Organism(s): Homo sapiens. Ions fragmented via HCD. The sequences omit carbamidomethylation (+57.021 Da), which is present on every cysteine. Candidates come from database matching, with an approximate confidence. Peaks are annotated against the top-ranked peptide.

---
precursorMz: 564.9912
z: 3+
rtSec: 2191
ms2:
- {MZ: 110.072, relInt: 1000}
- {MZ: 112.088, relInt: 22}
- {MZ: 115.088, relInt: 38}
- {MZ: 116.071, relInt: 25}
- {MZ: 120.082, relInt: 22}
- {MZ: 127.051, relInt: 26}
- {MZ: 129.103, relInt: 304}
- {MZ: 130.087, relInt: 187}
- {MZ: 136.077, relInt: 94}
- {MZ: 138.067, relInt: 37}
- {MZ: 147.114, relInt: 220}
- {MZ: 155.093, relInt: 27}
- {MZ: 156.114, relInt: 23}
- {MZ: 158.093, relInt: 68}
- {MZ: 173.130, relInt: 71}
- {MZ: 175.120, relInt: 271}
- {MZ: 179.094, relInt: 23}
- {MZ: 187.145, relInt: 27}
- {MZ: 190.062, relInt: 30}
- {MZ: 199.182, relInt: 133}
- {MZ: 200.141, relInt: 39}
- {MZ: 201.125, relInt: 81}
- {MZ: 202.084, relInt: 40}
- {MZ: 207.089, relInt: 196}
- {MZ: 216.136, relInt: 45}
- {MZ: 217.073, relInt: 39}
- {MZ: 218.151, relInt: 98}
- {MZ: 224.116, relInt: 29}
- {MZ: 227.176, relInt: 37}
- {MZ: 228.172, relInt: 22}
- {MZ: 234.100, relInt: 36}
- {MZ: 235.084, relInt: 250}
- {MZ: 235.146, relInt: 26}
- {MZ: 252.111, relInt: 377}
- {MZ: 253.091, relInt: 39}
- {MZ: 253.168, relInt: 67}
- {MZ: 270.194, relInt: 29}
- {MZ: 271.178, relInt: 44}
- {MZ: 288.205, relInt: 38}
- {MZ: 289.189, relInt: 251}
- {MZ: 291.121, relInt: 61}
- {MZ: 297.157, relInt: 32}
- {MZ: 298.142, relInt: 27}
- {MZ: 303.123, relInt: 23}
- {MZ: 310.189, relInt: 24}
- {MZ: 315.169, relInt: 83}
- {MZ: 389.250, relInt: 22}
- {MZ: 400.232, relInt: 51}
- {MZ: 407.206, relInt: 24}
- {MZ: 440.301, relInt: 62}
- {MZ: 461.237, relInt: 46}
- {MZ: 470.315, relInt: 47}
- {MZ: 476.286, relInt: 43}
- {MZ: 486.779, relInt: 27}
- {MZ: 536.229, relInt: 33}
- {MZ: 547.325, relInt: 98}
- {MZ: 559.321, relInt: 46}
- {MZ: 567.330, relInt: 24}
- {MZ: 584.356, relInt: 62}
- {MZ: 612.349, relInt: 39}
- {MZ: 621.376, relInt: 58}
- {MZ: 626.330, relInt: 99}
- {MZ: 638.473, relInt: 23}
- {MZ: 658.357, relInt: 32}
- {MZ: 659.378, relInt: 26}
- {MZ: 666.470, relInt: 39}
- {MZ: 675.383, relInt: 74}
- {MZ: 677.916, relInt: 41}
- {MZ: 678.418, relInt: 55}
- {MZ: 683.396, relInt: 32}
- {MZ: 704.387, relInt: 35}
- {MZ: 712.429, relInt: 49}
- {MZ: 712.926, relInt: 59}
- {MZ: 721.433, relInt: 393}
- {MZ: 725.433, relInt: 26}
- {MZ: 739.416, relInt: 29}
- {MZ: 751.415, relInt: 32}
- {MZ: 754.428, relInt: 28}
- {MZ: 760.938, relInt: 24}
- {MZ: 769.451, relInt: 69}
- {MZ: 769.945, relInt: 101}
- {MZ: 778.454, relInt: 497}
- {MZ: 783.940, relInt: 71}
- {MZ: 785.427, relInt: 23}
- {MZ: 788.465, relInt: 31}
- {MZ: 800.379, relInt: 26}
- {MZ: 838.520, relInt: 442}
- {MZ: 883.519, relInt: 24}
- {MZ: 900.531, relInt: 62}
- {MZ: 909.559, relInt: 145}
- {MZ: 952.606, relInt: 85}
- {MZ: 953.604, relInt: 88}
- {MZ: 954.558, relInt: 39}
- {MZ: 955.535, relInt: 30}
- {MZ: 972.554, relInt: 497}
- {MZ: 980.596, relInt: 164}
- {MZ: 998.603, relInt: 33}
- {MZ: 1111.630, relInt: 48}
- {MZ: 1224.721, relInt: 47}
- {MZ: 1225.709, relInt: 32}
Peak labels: [(110.07, "immonium H"), (112.09, "immonium R-17"), (158.09, "y1-17"), (173.13, "internal SI-28"), (175.12, "y1"), (199.18, "internal IL-28"), (201.13, "internal SI"), (202.08, "internal NS"), (224.12, "a2"), (227.18, "internal IL"), (234.10, "b2-18"), (235.08, "b2-17"), (252.11, "b2"), (270.19, "y2-18"), (271.18, "y2-17"), (288.21, "y2"), (297.16, "internal NSI-18"), (315.17, "internal NSI"), (389.25, "y3"), (470.32, "internal SILR"), (476.29, "y4"), (486.78, "y9^2"), (547.33, "y5"), (559.32, "parent-17^3"), (621.38, "y11^2"), (658.36, "y6-17"), (675.38, "y6"), (677.92, "y12^2"), (678.42, "y12^2 13C"), (704.39, "b6-17"), (712.43, "y13-18^2"), (712.93, "y13-17^2"), (721.43, "y13^2"), (751.42, "b14-17^2"), (769.45, "y14-18^2"), (769.95, "y14-17^2"), (778.45, "y14^2"), (788.47, "y7"), (955.54, "y9-17"), (972.55, "y9"), (1111.63, "y10-17"), (1224.72, "y11-17")]
Hits: {"HNSILRPSLQASTLR": "almost certain"}
Modified residues: none; Bond coverage: 12 of 14; Taxon: Homo sapiens